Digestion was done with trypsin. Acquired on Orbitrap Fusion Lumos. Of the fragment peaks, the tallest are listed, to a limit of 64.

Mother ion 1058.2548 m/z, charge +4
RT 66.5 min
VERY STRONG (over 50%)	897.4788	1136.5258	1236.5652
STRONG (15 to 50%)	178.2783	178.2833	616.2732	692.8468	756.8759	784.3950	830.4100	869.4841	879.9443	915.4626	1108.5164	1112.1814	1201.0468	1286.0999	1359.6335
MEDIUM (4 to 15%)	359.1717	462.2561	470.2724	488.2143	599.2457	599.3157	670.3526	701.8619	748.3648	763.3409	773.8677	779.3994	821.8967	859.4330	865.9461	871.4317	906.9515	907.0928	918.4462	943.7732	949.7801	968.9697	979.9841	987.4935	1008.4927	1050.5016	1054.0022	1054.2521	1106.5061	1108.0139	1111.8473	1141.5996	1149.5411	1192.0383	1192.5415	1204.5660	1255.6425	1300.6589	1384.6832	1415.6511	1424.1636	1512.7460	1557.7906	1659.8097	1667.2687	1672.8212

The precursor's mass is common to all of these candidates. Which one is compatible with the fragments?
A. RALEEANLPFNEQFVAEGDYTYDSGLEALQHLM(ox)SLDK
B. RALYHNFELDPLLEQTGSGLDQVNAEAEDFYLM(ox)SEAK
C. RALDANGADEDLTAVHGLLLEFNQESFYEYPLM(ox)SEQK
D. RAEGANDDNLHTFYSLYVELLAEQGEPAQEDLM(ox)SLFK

The answer is RALEEANLPFNEQFVAEGDYTYDSGLEALQHLM(ox)SLDK, option A.

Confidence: very strong, 98%
Peak identities: internal-PFN at 359.1717, y4 at 462.2561, b4 at 470.2724, internal-PFNE at 488.2143, b5 at 599.3157, internal-PFNEQ at 616.2732, b6 at 670.3526, b12^2 at 692.8468, b13-NH3^2 at 748.3648, b13^2 at 756.8759, internal-PFNEQF at 763.3409, y14^2 at 779.3994, b7 at 784.3950, b14-NH3^2 at 821.8967, b14^2 at 830.4100, y7 at 859.4330, a8 at 869.4841, b15-NH3^2 at 871.4317, b15^2 at 879.9443, b8 at 897.4788, b16-NH3^2 at 906.9515, b16^2 at 915.4626, y16^2 at 918.4462, y17^2 at 968.9697, b17^2 at 979.9841, y8 at 987.4935, b18^2 at 1008.4927, y18^2 at 1050.5016, precursor-NH3^4 at 1054.0022, precursor-NH3^4 M+1 at 1054.2521, y19^2 at 1108.0139, y19^2 M+1 at 1108.5164, y29^3 at 1111.8473, y29^3 M+1 at 1112.1814, y20^2 at 1136.5258, b10 at 1141.5996, y30^3 at 1149.5411, y21-H2O^2 at 1192.0383, y21-NH3^2 at 1192.5415, y21^2 at 1201.0468, y22-CH4SO^2 at 1204.5660, y22^2 at 1236.5652, b11 at 1255.6425, y23^2 at 1286.0999, y11 at 1300.6589, y24^2 at 1359.6335, b12 at 1384.6832, b13 at 1512.7460, y14 at 1557.7906, b14 at 1659.8097, y29^2 at 1667.2687, y15 at 1672.8212